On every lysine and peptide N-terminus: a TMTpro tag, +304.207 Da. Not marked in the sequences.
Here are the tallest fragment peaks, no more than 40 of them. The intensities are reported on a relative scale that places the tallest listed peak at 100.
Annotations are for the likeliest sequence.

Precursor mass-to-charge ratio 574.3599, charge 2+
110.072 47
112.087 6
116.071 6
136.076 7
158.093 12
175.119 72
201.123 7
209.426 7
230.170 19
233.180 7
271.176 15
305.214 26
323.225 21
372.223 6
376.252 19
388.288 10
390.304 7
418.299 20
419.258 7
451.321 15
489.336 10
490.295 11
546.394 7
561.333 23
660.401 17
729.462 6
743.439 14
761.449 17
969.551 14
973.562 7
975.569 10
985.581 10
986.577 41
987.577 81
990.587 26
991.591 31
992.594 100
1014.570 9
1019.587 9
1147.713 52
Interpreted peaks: y1 +R at 175.119, y7 at 729.462, b1 +N at 419.258, b2 +A at 490.295, b3 +A at 561.333, b4 +V at 660.401, b5 +T at 761.449, y1-NH3 at 158.093, y2-NH3 at 271.176, b5-H2O at 743.439, parent at 1147.713, Imm-R-NH3 at 112.087, intact tag at 305.214
Rank 1: NAAVTVLR (confidence 0.99)
Chemical formula: C44[13C]7H91N13[15N]2O14 | Precursor error: +0.6 ppm | Backbone bonds with an ion: 6 of 7 | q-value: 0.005 | Protein: T-complex protein 1 subunit theta (CCT8, P50990) | Location: 513-520 | Order taken from the database: V6-L7

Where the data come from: The sample derives from Homo sapiens. Cleavage enzyme: trypsin. Spectra from Q Exactive HF-X. The software merged each recognised isotope cluster into one peak at charge 1.